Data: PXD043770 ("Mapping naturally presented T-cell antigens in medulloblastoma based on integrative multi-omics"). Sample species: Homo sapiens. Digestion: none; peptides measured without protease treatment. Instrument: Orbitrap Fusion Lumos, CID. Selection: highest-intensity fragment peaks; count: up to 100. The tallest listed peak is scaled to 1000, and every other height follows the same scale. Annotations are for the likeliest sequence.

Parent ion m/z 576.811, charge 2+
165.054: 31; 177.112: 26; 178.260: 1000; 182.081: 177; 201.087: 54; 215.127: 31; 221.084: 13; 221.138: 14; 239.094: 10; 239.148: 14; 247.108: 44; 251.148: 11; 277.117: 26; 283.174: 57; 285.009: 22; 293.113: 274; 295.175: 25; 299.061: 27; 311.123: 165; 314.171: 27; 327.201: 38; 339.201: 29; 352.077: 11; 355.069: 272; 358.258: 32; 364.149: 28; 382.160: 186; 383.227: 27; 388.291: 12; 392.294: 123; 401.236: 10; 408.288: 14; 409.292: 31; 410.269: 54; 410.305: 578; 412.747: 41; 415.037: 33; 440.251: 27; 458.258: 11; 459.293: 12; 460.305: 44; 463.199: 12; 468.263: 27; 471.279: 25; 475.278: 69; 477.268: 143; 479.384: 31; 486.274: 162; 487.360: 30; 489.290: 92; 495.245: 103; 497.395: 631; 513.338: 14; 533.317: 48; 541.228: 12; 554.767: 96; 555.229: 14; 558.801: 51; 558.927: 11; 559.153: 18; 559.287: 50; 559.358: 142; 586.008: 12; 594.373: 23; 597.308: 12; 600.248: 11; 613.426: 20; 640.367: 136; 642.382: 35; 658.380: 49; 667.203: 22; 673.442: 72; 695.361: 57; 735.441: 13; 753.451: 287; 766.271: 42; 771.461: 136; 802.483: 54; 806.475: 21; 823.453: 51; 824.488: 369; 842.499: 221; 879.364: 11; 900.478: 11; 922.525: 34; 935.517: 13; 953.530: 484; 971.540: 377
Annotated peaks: 182.081 y1 +Y | 311.123 y2 +E | 382.160 y3 +A | 495.245 y4 +L | 695.361 y6 +SI | 823.453 y7 +K | 922.525 y8 +V | 458.258 b4 | 658.380 b6 +SI | 771.461 b7 +L | 842.499 b8 +A | 971.540 b9 +E | 486.274 b9^2+ | 293.113 y2-H2O | 364.149 y3-H2O | 440.251 b4-H2O | 640.367 b6-H2O | 753.451 b7-H2O | 824.488 b8-H2O | 412.747 b8-H2O^2+ | 953.530 b9-H2O | 477.268 b9-H2O^2+ | 201.087 int AE | 314.171 int LAE
Peptide: ETVKSILAEY
Certainty: 0.99
Other candidates: n/a
Formula: C52H85N11O18; Explained intensity: 45%; Bonds covered: 7 of 9; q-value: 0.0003; Organism: Homo sapiens; Order taken from the database: E1-T2, S5-I6